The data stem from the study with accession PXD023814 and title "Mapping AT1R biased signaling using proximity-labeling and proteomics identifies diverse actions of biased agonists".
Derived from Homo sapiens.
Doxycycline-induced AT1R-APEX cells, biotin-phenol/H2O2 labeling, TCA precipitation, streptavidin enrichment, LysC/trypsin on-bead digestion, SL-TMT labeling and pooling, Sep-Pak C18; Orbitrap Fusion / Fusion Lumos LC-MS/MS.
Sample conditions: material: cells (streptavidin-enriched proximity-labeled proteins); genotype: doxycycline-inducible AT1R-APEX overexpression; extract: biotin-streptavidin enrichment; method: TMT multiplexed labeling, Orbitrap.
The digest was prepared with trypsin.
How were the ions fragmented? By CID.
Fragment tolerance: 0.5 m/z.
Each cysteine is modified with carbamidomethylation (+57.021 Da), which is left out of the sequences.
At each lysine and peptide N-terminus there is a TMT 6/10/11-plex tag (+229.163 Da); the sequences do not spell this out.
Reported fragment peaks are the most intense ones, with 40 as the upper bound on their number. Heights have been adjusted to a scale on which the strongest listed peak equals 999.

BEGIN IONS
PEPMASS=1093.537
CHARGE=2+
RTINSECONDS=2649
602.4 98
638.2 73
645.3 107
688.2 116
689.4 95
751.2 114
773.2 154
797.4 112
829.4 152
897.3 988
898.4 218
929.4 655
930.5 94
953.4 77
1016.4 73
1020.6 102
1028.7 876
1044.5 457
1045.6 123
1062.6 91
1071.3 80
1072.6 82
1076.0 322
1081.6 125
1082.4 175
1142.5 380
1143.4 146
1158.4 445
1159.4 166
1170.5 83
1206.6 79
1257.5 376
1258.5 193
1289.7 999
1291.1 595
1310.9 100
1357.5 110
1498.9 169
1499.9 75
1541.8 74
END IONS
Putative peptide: DTAQQGVVNFPYDDFIQ
Estimated probability: 90%
Monoisotopic mass: 2185.0531 Da
Share of listed intensity explained: 57%
Cleavages seen: 5 of 16
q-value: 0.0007
Source protein: Sorcin (SRI, P30626)
Protein positions: 177-193
Peak labels:
- 645.3: b_4
- 897.3: y_7
- 898.4: y_7 13C
- 929.4: b_7
- 930.5: b_7 13C
- 1044.5: y_8
- 1045.6: y_8 13C
- 1142.5: b_9
- 1143.4: b_9 13C
- 1158.4: y_9
- 1159.4: y_9 13C
- 1257.5: y_10
- 1258.5: y_10 13C
- 1289.7: b_10
- 1541.8: y_13